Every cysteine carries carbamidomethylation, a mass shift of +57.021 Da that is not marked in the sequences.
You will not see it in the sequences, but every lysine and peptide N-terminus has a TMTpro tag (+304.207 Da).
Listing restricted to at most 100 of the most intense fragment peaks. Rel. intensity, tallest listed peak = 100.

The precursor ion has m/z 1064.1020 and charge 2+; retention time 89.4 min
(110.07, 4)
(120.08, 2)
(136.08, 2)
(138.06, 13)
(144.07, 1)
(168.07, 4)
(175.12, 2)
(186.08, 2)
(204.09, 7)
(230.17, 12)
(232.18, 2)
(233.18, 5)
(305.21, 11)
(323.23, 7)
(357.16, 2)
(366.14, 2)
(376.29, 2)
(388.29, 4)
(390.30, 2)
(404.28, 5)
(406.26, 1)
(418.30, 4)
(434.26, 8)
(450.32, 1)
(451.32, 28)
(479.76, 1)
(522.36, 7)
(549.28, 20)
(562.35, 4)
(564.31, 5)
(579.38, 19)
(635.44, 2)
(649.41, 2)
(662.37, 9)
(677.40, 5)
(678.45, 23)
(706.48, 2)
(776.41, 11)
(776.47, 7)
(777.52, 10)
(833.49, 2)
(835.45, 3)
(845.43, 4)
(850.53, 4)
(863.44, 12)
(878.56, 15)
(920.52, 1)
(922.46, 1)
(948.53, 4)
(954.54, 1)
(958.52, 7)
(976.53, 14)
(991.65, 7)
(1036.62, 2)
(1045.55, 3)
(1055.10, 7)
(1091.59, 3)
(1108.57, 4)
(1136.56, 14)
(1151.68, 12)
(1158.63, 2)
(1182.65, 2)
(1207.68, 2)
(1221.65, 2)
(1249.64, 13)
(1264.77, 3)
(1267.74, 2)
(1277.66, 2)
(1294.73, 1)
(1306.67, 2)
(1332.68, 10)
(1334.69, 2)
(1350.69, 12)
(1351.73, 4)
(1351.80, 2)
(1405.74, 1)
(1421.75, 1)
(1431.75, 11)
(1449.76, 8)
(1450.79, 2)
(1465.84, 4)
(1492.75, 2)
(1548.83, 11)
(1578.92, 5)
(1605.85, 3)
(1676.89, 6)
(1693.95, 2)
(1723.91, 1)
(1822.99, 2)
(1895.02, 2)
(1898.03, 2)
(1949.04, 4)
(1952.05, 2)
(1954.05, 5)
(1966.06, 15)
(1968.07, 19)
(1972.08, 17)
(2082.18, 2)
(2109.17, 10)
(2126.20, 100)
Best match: EDINSLCLTVVQK
Estimated confidence: 99%
PTMs: only the fixed ones | Molecular formula: C80[13C]14H161N19[15N]4O29S | Calculated monoisotopic mass: 2126.1902 Da | Precursor mass error: -0.4 ppm | Bonds covered: 12 of 12 | From protein: Hydroxymethylglutaryl-CoA synthase, cytoplasmic (Hmgcs1, P17425) | Location: 63-75 | Protein's organism: Rattus norvegicus | Measured neutral mass: 2126.189 Da | Stretches of unproven order: none
Matched peaks: whole tag = 305.21, a1 = 406.26, b1 = 434.26, y1 = 451.32, b2 = 549.28, y2-NH3 = 562.35, y2 = 579.38, b3 = 662.37, y3 = 678.45, b4 = 776.41, y4 = 777.52, a5 = 835.45, b5-H2O = 845.43, b5 = 863.44, y5 = 878.56, a6 = 948.53, b6-H2O = 958.52, b6 = 976.53, y6 = 991.65, prec-H2O++ = 1055.10, a7 = 1108.57, b7 = 1136.56, y7 = 1151.68, a8 = 1221.65, b8 = 1249.64, y8 = 1264.77, b9-H2O = 1332.68, b9 = 1350.69, y9 = 1351.80, b10-H2O = 1431.75, b10 = 1449.76, y10 = 1465.84, b11 = 1548.83, y11 = 1578.92, b12 = 1676.89, y12 = 1693.95

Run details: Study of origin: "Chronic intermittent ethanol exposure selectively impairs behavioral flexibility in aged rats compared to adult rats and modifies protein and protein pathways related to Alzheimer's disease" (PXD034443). Taxon: Rattus norvegicus. Recorded for this sample: material: hippocampus; time: young adult (8 weeks old at start); tmt mix: ethanol gavage and water gavage rats; fraction: 3. The digestion used trypsin. For these measurements the instrument was Q Exactive HF.